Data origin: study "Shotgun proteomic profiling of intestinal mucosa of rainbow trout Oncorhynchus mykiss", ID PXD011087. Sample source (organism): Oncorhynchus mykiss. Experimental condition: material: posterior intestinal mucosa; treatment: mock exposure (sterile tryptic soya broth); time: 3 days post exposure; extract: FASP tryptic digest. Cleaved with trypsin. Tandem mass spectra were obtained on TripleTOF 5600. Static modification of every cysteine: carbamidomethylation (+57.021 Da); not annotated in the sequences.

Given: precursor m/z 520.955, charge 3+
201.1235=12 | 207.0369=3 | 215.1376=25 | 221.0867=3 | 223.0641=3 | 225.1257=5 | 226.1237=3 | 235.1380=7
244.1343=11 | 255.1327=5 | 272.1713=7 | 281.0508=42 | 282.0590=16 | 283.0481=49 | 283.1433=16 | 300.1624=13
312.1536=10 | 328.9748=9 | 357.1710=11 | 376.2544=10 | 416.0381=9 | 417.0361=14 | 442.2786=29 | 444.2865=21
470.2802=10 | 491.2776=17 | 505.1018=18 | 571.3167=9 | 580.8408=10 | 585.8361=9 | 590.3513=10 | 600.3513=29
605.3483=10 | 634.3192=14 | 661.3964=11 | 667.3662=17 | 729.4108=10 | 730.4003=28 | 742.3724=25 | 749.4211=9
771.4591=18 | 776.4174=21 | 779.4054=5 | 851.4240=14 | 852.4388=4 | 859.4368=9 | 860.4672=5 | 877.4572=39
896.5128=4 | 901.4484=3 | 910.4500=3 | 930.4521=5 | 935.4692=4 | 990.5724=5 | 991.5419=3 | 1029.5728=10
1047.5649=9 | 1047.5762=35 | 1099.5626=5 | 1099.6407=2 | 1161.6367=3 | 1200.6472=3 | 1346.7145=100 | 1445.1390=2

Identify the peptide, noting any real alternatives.
TLGELGLTDAVDKTK
How sure: 99%
Other candidates: none close

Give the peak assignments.
y13 1346.7145, y8 877.4572, y14^2 730.4003, b2 215.1376, y7 776.4174, y4 491.2776, y6 661.3964, y10-H2O 1029.5728, y11^2 580.8408, y5 590.3513, y3 376.2544, y8-H2O 859.4368, b6 571.3167, y10 1047.5649

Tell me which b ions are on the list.
b2 and b6.